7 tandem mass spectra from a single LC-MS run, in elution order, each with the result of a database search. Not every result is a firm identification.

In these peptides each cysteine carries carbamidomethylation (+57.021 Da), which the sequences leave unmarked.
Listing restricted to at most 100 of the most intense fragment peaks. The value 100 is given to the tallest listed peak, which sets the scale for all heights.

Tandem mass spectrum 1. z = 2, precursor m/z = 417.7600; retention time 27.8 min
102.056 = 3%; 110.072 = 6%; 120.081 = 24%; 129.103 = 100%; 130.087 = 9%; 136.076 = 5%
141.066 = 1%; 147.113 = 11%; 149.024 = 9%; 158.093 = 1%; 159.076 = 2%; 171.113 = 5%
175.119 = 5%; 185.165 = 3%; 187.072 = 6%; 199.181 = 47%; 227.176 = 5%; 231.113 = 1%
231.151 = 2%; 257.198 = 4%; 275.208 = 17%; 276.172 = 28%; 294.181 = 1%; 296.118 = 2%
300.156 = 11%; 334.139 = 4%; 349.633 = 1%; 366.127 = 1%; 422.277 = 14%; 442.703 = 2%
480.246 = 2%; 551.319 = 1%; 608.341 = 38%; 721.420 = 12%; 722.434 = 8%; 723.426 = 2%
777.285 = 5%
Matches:
* LLGEFKK (near certain)
Theoretical neutral mass: 833.5011 Da
Precursor error: +5.2 ppm
Annotation: 147.113 is y1 +K, 275.208 is y2 +K, 422.277 is y3 +F, 551.319 is y4 +E, 608.341 is y5 +G, 721.420 is y6 +L, 227.176 is b2 +LL, 129.103 is y1-18, 130.087 is y1-17, 257.198 is y2-18, 199.181 is a2, 159.076 is GE-28 internal, 171.113 is LG internal, 187.072 is GE internal, 276.172 is FK internal, 300.156 is LGE internal, 334.139 is GEF internal, 102.056 is Imm-E, 120.081 is Imm-F

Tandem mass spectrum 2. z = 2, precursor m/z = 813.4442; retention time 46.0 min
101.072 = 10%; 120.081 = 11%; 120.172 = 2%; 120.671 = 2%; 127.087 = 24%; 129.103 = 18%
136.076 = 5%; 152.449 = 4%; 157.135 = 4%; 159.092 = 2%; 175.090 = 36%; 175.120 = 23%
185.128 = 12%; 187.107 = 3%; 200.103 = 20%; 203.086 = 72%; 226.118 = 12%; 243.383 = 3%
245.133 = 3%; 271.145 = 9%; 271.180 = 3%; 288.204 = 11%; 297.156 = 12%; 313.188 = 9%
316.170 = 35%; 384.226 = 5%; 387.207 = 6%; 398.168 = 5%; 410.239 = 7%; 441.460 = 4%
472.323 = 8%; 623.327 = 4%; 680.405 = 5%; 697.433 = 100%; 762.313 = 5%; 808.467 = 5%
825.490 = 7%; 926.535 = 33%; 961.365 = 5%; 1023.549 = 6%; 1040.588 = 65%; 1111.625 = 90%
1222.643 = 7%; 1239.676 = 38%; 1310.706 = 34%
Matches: unidentified

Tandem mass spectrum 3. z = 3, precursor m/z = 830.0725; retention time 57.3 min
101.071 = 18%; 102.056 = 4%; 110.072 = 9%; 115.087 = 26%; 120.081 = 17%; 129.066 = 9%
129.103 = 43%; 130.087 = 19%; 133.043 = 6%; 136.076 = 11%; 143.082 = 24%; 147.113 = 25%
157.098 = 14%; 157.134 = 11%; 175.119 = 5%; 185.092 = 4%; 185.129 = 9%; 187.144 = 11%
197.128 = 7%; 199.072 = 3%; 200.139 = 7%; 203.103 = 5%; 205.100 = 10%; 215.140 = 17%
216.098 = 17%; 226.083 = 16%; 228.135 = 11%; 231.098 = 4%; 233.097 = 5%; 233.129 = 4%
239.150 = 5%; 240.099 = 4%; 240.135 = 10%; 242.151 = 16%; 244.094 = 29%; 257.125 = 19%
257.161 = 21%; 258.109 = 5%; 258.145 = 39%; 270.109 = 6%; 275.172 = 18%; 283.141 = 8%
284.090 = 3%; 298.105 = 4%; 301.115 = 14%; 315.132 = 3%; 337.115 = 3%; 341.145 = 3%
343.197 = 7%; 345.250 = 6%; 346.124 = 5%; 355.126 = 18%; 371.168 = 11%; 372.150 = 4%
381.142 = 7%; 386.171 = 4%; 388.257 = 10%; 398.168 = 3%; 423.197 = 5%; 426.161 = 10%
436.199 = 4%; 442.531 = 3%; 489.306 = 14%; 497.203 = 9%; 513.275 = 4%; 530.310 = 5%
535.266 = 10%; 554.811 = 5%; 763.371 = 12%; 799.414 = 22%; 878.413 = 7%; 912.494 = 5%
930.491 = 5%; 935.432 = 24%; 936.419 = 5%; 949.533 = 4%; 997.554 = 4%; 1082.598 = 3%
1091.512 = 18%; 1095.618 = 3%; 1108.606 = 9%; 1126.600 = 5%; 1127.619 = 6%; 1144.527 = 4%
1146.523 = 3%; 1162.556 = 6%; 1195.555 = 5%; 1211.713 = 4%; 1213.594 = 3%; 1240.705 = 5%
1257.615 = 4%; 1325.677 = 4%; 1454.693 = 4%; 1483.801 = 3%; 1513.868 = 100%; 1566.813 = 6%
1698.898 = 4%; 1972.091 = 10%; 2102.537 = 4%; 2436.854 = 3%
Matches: no confident match

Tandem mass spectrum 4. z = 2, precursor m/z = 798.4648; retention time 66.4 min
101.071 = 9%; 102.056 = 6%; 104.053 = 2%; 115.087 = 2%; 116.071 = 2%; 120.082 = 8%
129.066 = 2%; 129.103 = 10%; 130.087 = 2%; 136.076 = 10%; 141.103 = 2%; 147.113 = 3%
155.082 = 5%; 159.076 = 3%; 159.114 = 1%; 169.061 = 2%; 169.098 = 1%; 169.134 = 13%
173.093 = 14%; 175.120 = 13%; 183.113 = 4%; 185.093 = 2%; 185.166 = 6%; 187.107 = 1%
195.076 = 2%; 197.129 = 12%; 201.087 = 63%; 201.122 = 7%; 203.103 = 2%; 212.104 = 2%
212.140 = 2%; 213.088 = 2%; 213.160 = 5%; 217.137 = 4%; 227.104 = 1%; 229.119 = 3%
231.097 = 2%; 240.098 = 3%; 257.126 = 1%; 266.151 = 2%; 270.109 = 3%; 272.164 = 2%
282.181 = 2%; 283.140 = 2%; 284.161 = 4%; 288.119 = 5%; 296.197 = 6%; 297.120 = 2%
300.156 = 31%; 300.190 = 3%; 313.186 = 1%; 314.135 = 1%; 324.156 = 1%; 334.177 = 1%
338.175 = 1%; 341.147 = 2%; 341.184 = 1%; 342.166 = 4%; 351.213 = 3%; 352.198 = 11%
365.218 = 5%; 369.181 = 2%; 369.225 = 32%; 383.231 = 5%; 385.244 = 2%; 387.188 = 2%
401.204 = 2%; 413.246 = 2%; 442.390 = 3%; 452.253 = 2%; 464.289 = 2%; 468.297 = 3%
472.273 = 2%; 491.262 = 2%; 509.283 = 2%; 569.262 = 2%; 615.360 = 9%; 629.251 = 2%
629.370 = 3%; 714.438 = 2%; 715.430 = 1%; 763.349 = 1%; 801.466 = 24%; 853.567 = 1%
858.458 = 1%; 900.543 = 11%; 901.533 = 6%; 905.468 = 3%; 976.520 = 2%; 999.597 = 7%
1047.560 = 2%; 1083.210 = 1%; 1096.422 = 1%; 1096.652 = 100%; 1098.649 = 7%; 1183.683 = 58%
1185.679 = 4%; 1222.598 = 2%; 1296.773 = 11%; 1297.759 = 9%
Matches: unknown

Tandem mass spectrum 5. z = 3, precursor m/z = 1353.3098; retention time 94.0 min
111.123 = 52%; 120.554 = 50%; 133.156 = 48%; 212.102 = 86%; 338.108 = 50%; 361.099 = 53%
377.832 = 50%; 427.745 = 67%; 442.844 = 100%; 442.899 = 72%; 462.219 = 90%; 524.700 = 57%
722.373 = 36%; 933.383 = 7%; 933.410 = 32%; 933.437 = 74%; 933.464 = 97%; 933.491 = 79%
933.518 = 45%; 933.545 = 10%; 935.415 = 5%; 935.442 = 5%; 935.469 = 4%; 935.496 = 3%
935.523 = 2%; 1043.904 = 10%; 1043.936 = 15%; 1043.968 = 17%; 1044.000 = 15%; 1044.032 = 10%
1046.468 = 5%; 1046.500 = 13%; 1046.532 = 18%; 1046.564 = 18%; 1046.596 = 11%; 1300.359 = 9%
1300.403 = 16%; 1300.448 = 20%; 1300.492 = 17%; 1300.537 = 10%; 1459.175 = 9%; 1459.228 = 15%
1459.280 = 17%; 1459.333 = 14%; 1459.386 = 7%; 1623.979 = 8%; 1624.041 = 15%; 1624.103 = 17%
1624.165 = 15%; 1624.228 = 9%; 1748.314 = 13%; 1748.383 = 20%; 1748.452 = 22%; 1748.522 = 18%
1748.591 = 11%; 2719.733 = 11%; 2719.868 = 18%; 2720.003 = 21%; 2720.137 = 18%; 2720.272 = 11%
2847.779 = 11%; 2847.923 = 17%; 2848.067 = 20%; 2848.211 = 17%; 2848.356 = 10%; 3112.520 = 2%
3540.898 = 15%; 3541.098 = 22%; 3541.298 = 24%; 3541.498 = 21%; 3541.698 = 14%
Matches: unknown

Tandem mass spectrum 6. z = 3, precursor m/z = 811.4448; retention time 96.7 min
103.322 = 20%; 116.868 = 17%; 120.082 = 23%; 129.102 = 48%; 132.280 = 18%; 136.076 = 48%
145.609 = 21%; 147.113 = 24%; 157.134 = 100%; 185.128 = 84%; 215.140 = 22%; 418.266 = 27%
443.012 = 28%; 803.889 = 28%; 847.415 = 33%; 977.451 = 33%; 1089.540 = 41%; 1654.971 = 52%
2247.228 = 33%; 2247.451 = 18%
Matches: not identified

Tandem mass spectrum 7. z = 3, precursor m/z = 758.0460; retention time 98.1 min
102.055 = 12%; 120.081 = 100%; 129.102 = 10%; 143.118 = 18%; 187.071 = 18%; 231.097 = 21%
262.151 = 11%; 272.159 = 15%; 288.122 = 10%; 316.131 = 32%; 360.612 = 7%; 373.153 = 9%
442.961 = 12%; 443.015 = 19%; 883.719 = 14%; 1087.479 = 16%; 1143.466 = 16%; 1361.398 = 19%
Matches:
* TEAGESILTINGGGFTYDGTIR (long shot)
Annotation: 231.097 is b2 +TE, 272.159 is GTI internal, 102.055 is Imm-E, 120.081 is Imm-F

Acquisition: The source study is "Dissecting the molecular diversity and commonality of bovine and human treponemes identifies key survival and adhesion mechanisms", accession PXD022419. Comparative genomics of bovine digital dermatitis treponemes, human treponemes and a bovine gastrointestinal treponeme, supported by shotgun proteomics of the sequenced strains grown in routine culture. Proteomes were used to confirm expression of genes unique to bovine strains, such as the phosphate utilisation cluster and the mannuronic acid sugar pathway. Sample details: material: cell pellet. Protease for the digest: trypsin. Instrument of acquisition: Q Exactive.